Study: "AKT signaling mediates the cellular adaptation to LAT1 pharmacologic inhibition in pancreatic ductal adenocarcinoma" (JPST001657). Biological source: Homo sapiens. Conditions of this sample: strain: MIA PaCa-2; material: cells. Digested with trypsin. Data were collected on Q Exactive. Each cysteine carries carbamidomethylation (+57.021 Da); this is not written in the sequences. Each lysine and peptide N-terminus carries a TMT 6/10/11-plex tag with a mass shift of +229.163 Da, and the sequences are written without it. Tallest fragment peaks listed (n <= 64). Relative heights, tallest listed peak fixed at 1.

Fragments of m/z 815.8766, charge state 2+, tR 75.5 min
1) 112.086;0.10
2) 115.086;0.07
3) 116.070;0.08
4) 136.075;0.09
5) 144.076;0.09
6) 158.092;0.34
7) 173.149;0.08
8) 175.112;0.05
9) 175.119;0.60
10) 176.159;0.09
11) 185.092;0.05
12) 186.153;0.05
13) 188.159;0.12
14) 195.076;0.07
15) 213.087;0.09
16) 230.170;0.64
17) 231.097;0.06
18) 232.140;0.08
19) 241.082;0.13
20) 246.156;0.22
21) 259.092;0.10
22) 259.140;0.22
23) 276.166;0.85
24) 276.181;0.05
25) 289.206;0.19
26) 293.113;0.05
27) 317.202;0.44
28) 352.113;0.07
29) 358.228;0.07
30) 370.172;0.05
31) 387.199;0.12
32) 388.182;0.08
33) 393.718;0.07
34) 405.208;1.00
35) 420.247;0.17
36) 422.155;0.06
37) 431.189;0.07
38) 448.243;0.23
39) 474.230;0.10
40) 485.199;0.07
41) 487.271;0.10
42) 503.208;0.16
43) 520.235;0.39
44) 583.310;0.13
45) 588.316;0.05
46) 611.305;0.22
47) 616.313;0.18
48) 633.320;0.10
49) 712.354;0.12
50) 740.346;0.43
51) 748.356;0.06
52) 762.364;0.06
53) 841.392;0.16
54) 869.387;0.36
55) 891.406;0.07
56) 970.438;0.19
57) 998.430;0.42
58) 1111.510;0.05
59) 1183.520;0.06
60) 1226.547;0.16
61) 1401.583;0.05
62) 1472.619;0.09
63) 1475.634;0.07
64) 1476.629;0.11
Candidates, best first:
  SMYEEEIN(+0.98)ETR - confident
Modifications: deamidation on N8; Elemental formula: C65[13C]4H108N15[15N]O27S; Error: -0.5 ppm; Matched intensity: 79%; Protein: Lamin-B1 (LMNB1, P20700); Precursor neutral mass: 1629.739 Da
Fragment ions:
175.119 y1
276.166 y2
405.208 y3
520.235 y4
633.320 y5
762.364 y6
891.406 y7
1183.520 y9
317.202 b1
448.243 b2
611.305 b3
740.346 b4
869.387 b5
998.430 b6
1111.510 b7
1226.547 b8
158.092 y1-NH3
259.140 y2-NH3
387.199 y3-H2O
388.182 y3-NH3
503.208 y4-NH3
289.206 a1
420.247 a2
583.310 a3
712.354 a4
841.392 a5
970.438 a6
213.087 int. ET-H2O
231.097 int. ET
241.082 int. EE-H2O
259.092 int. EE
293.113 int. YE
422.155 int. YEE
112.086 imm(R-NH3)
136.075 imm(Y)
230.170 intact tag